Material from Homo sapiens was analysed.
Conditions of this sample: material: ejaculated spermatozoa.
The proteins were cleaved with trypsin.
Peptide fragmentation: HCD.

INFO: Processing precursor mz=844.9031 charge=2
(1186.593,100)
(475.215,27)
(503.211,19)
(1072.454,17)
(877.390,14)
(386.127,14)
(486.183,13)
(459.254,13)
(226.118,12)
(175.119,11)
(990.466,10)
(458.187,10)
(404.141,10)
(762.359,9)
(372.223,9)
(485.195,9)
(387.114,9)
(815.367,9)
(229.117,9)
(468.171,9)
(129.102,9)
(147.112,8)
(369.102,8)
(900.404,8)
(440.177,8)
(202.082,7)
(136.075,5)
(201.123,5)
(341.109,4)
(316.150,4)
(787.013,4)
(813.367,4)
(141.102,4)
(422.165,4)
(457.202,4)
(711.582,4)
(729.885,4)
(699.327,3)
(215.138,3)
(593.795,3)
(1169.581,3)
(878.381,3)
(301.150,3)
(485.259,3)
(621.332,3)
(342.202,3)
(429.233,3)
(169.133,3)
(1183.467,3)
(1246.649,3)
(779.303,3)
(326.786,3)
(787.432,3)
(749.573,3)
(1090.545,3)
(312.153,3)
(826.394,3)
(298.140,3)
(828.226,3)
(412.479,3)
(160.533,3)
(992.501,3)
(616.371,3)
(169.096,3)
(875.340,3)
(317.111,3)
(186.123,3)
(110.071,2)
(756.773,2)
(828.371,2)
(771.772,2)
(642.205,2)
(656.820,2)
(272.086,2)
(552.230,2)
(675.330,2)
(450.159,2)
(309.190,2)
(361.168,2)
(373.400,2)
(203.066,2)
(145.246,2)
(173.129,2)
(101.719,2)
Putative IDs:
1. SN[+0.9840]SNVPVLDSSESPQK (0.95)
2. SNSN[+0.9840]VPVLDSSESPQK (0.05)
Modifications: deamidation on N2; Calculated mass: 1687.7901 Da; Error: +0.9 ppm; Backbone bonds with an ion: 10 of 15; Protein match: Dynein axonemal intermediate chain 4 (DNAI4, Q5VTH9); Taxon: Homo sapiens; Measured neutral mass: 1687.792 Da
Ion assignments (best match):
y11: 1186.593
a5: 475.215
b5: 503.211
y8: 877.390
b4-H2O: 386.127
b5-NH3: 486.183
y4: 459.254
PQ internal: 226.118
y9: 990.466
b4: 404.141
y7: 762.359
y3: 372.223
b5-H2O: 485.195
b4-NH3: 387.114
LD internal: 229.117
y1-H2O: 129.102
y1: 147.112
SN internal: 202.082
LD-CO internal: 201.123
LDS internal: 316.150
b7: 699.327
y11++: 593.795
y11-NH3: 1169.581
SNV internal: 301.150
LDS-H2O internal: 298.140
b3-H2O: 272.086
y6: 675.330
b2: 203.066